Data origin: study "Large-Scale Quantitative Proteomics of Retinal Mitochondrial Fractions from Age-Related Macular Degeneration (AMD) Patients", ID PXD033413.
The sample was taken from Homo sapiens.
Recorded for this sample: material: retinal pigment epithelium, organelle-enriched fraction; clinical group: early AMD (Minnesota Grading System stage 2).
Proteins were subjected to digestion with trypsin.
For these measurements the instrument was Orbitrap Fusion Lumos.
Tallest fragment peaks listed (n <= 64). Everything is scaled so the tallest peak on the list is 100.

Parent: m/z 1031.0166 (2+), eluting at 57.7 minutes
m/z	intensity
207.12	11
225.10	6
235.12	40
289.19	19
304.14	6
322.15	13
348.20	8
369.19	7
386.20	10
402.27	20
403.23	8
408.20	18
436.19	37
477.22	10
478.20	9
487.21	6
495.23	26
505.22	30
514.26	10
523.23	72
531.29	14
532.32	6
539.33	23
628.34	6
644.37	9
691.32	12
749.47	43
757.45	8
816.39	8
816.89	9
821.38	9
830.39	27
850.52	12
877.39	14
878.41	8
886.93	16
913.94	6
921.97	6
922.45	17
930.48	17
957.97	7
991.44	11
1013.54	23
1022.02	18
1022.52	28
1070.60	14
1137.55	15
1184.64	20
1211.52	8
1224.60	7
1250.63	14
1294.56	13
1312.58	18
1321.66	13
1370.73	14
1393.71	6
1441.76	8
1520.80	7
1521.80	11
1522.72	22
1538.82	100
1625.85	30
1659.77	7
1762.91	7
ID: GGSPHSPAWNGYTPLHIAAK, probability 99%
Chemical formula: C94H137N27O26
Calculated mass: 2060.0228 Da
Bonds covered: 15 of 19
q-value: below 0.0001
Protein: Ankyrin-1 (ANK1, P16157)
Observed mass: 2060.019 Da
Fragment assignments:
- int. PH-CO, 207.12
- int. HS, 225.10
- int. PH, 235.12
- y3+, 289.19
- int. SPH-H2O, 304.14
- int. SPH, 322.15
- int. PLH, 348.20
- y4+, 402.27
- a5+, 408.20
- b5+, 436.19
- a6+, 495.23
- b6-H2O+, 505.22
- b6+, 523.23
- y5+, 539.33
- b8+, 691.32
- y7+, 749.47
- b16-H2O++, 821.38
- b16++, 830.39
- y8+, 850.52
- b9+, 877.39
- b17-NH3++, 878.41
- b17++, 886.93
- b18-NH3++, 913.94
- y17-NH3++, 921.97
- b18++, 922.45
- y17++, 930.48
- b19++, 957.97
- b10+, 991.44
- parent-H2O++, 1022.02
- parent-NH3++, 1022.52
- y10+, 1070.60
- y11+, 1184.64
- b12+, 1211.52
- b13-H2O+, 1294.56
- b13+, 1312.58
- y12+, 1370.73
- y13+, 1441.76
- y14-H2O+, 1520.80
- y14-NH3+, 1521.80
- b15+, 1522.72
- y14+, 1538.82
- y15+, 1625.85
- b16+, 1659.77
- y16+, 1762.91